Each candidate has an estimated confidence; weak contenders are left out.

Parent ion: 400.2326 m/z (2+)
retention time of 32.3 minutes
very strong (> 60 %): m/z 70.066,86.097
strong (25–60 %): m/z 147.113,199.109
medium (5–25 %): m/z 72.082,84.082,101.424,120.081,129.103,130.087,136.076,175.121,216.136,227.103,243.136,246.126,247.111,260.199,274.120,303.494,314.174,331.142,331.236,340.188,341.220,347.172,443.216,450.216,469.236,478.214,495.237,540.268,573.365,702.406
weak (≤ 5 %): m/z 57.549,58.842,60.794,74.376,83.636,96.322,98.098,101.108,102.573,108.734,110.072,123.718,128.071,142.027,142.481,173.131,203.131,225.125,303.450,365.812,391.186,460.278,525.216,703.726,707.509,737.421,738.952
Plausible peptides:
1. PEIAELK - leaning
Marked peaks: y1+ +K 147.113; y2+ +L 260.199; y4+ +AE 460.278; y5+ +I 573.365; y6+ +E 702.406; b2+ +PE 227.103; b3+ +I 340.188; b5+ +AE 540.268; y1-H2O+ 129.103; y1-NH3+ 130.087; a2+ 199.109; int. EI-H2O 225.125; int. EI 243.136; int. EIA 314.174; int. EIAE 443.216; immonium P 70.066; immonium K-NH3 84.082; immonium L/I 86.097; immonium K 101.108

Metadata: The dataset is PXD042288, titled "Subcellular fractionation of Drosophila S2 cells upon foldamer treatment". The sample analysed here came from Drosophila melanogaster. Sample details: material: cultured cells; medium: Schneider's Drosophila medium; time: 48 h. The protease here was trypsin. The fragmentation method was HCD, and the measurements were made on Q Exactive HF.